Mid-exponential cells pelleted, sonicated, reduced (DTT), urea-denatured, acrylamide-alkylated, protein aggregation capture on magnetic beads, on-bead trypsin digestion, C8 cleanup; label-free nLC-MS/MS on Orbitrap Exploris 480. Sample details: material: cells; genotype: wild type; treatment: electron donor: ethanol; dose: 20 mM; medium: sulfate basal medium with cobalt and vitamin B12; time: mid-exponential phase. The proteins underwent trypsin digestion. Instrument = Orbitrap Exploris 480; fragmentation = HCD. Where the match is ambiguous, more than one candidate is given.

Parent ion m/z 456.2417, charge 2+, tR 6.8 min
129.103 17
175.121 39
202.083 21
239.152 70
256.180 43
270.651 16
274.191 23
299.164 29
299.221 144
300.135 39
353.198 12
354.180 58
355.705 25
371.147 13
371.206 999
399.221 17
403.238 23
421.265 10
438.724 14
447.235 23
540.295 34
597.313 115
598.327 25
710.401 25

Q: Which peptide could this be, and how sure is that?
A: GGSLGHVER (confidence 99%)

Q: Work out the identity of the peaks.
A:
y5 597.313
b5-18 354.180
y1 175.121
y4 540.295
y5^2 299.164
y6^2 355.705
y6 710.401
prec-18^2 447.235
y3 403.238
b3 202.083
y7^2 399.221
y4^2 270.651

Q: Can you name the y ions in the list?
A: y1, y3, y4, y5, y6 and y7.

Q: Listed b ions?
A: b3.